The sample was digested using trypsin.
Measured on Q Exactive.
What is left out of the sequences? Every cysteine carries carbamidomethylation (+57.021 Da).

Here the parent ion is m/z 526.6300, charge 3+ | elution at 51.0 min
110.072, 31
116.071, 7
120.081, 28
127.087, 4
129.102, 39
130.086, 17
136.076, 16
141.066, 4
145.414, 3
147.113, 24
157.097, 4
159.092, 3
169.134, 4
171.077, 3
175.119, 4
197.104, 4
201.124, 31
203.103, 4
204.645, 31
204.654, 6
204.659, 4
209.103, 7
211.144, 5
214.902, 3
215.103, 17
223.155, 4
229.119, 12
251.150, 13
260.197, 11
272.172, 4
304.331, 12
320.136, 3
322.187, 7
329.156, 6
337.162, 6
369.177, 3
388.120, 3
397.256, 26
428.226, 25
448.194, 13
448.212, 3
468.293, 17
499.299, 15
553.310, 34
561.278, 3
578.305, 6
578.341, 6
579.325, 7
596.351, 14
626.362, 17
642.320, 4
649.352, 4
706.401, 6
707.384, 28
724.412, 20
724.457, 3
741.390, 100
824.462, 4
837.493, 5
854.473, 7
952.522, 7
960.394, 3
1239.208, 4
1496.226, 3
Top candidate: GRDVVVDIQQAHLK
Assignment confidence: near certain
Cleavages seen: 10 of 13
Fragment ions: b7 741.390; y1-H2O 129.102; int. DI-CO 201.124; imm H 110.072; y6-NH3 707.384; y3 397.256; b4 428.226; y1 147.113; y6 724.412; y4 468.293; y1-NH3 130.086; b6 626.362; int. DV 215.103; y5 596.351; int. HL 251.150; int. DI 229.119; y2 260.197; y8 952.522; int. AHL 322.187; b8 854.473; int. AH 209.103; y5-NH3 579.325; b3 329.156; int. QAH 337.162; y7 837.493; int. HL-CO 223.155; b2-NH3 197.104